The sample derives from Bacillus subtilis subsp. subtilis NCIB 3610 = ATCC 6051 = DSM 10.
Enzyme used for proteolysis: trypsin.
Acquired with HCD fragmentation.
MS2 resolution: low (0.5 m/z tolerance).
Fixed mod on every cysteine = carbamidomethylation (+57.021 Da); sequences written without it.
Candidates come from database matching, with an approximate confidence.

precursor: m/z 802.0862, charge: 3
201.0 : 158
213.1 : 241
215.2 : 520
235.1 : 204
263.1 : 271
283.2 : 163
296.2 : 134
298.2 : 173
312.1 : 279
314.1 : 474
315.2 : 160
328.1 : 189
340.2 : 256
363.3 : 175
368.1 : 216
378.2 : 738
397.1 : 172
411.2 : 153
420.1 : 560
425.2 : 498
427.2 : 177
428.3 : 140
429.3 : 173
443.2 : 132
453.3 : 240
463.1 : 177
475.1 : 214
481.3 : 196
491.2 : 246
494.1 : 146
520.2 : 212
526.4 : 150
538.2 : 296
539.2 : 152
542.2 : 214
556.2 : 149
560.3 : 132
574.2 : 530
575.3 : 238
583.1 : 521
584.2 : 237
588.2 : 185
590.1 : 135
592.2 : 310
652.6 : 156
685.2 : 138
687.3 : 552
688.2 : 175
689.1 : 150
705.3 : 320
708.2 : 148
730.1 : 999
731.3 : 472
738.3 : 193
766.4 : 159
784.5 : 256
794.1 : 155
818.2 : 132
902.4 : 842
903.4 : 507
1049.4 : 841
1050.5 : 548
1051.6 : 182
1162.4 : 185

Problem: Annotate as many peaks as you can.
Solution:
ion	m/z
a2	235.1
b2	263.1
b3	378.2
y4	420.1
b4	491.2
b5-H2O	574.2
b5-H2O isotope	575.3
y5	583.1
y5 isotope	584.2
b5	592.2
b6-H2O	687.3
b6-H2O isotope	688.2
b6	705.3
y13++	708.2
y6	730.1
y6 isotope	731.3
y16++	794.1
y8	902.4
y8 isotope	903.4
y9	1049.4
y9 isotope	1050.5
y10	1162.4

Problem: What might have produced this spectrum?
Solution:
1) VYDITIIGGGPVGLFTAFYGGMR (99%)

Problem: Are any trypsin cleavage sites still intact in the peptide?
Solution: No, none.

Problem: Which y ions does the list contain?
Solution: y4, y5, y6, y8, y9, y10, y13 and y16.